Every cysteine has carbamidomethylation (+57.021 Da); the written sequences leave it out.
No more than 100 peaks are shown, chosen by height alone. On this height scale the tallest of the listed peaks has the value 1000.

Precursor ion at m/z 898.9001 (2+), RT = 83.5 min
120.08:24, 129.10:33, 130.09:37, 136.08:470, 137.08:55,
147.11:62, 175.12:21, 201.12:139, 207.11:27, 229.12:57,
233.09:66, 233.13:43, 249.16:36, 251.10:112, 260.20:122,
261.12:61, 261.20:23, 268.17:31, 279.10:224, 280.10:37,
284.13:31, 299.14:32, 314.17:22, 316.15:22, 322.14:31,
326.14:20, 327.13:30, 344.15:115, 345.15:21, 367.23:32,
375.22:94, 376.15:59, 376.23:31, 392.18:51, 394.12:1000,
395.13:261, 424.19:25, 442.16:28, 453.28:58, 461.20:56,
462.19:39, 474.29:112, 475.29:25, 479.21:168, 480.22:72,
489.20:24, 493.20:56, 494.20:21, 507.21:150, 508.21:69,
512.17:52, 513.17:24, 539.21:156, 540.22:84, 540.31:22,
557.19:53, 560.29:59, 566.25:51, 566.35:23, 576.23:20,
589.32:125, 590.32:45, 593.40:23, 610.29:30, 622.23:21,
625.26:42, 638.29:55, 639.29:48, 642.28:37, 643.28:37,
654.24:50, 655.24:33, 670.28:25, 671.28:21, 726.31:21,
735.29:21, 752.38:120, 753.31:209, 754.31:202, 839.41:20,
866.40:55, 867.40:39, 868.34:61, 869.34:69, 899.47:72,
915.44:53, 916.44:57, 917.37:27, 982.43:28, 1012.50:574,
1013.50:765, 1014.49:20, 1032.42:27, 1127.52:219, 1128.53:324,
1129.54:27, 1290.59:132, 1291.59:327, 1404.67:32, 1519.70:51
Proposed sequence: YDDLYDPYYDVDIK [high]
Chemical formula: C84H113N15O29 | Calculated monoisotopic mass: 1795.7829 Da | Mass error: +1.5 ppm | Explained intensity: 64% | Taxon: Pisum sativum
Matched peaks:
- 394.12: b3
- 1012.50: y8
- 136.08: imm(Y)
- 395.13: b3 iso1
- 279.10: b2
- 1127.52: y9
- 753.31: int PYYDVD
- 754.31: int PYYDVD iso1
- 479.21: a4
- 539.21: int YDPY
- 507.21: b4
- 201.12: int DL-CO
- 1290.59: y10
- 589.32: y5
- 260.20: y2
- 752.38: y6
- 344.15: int DDL
- 474.29: y4
- 251.10: a2
- 375.22: y3
- 540.22: int YDPY iso1
- 480.22: a4 iso1
- 508.21: b4 iso1
- 147.11: y1
- 261.12: int PY
- 376.15: int YDP
- 916.44: y7 iso1
- 229.12: int DL
- 638.29: int PYYDV
- 137.08: imm(Y) iso1
- 915.44: y7
- 392.18: int DLY
- 590.32: y5 iso1
- 233.13: int PY-CO
- 280.10: b2 iso1
- 130.09: y1-NH3
- 129.10: y1-H2O
- 299.14: int YY-CO
- 376.23: y3 iso1
- 327.13: int YY
- 442.16: int YYD
- 475.29: y4 iso1
- 424.19: int PYY
- 489.20: b4-H2O
- 261.20: y2 iso1
- 345.15: int DDL iso1

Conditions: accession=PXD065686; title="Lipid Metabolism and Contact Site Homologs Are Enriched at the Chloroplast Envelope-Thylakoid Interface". Taxonomy: Lathyrus oleraceus. Peptides were produced with trypsin as the protease. These spectra were measured on Orbitrap Eclipse.